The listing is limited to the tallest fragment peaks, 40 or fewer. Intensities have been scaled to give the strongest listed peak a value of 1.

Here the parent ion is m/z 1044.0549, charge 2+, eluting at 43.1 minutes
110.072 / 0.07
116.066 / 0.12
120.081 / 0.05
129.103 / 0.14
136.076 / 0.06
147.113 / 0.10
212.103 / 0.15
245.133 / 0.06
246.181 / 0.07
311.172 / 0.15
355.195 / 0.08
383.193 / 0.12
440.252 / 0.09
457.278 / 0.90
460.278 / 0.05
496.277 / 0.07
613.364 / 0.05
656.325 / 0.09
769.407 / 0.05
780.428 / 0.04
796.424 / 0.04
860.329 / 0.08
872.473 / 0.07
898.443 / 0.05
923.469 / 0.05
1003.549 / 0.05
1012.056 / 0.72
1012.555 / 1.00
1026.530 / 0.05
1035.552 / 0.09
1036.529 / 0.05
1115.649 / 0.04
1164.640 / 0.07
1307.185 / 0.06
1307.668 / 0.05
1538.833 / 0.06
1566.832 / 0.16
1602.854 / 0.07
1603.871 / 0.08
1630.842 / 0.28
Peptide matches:
* [Gln->pyro-Glu]-QSAIIGNILRDM[Oxidation]YGVPNVK - 90%
Modified residues: cyclisation to pyroglutamate on the N-terminus and oxidation on M12
Formula: C92H151N25O28S
Precursor error: +3.4 ppm
Backbone bonds with an ion: 8 of 18
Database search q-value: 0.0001
From protein: Small ribosomal subunit protein uS15 (rps15, Q6LWX5)
Residues the ladder does not order: Q1-I4, G6-I8, L9-D11, M12-Y13, G14-V15, P16-N17
Ion assignments: 129.103 (y_1-H2O); 136.076 (Imm-Y); 147.113 (y_1); 246.181 (y_2); 311.172 (int. VPN); 355.195 (a_4); 383.193 (b_4); 440.252 (y_4-NH3); 457.278 (y_4); 496.277 (b_5); 613.364 (y_6); 780.428 (b_8); 796.424 (y_14++); 923.469 (y_8); 1012.056 (p-CH4SO++); 1012.555 (p-CH4SO++ M+1); 1035.552 (p-NH3++); 1164.640 (b_11); 1307.668 (y_11); 1566.832 (b_15-CH4SO); 1630.842 (b_15)

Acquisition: Organisms in this study: Nitratidesulfovibrio vulgaris str. Hildenborough and Methanococcus maripaludis S2. Conditions of this sample: treatment: monoculture; material: whole cells; medium: CCMA medium, anaerobic, 37 °C; time: stationary phase. The protease used was trypsin. Fragment spectra were generated by HCD and measured on Orbitrap Exploris 480.